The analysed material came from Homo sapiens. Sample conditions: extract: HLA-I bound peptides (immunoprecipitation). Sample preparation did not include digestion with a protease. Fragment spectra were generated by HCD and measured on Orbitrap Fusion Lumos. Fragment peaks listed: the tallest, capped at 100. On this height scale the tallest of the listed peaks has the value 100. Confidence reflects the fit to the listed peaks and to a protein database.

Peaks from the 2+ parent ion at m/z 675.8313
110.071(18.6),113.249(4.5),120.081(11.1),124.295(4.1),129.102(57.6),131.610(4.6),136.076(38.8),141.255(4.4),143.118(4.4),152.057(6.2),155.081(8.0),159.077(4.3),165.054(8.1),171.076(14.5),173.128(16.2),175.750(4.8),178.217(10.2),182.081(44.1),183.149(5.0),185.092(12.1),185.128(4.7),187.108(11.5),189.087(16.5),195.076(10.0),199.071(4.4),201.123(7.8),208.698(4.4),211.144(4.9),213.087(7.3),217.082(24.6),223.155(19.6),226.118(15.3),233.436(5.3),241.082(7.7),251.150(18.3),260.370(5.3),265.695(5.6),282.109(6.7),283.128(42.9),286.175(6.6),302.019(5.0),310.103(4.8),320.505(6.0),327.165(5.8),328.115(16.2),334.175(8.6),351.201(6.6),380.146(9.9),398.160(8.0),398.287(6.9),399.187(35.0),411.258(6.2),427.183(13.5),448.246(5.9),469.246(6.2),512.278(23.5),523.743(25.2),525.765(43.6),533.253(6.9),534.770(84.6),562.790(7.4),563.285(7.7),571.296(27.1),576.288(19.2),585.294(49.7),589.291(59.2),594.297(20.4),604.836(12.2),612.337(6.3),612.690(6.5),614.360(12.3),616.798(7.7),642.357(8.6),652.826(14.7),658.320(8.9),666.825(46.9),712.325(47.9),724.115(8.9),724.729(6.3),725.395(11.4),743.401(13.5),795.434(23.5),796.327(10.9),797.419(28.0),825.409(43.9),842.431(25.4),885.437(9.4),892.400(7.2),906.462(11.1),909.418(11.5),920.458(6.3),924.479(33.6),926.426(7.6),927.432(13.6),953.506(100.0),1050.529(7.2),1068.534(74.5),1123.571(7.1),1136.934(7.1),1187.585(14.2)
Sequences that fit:
1. [Gln->pyro-Glu]-QTDVERIKDTY | very high, 99%
Mods: cyclisation to pyroglutamate on the N-terminus | Chemical formula: C58H91N15O22 | Monoisotopic mass: 1349.6463 Da | Error: +1.3 ppm | Intensity explained: 55% | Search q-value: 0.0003 | Source protein: Laminin subunit alpha-3 (LAMA3, Q16787) | Residues: 2310-2320 | Species: Homo sapiens | Observed mass: 1349.648 Da
Assigned peaks: {"Y immonium": 136.076, "y1": 182.081, "a2": 185.092, "int TD-28": 189.087, "b2-18": 195.076, "int TD-18": 199.071, "b2": 213.087, "int TD": 217.082, "y2": 283.128, "b3-18": 310.103, "b3": 328.115, "y3-18": 380.146, "y3": 398.160, "int RIK": 398.287, "a4": 399.187, "b4": 427.183, "y8(2+)": 512.278, "b9-18(2+)": 525.765, "b9(2+)": 534.770, "b10-18(2+)": 576.288, "b10(2+)": 585.294, "prec-18(2+)": 666.825, "b6": 712.325, "y6": 795.434, "a7": 797.419, "b7": 825.409, "y7-18": 906.462, "y7": 924.479, "b8": 953.506, "b9-18": 1050.529, "b9": 1068.534}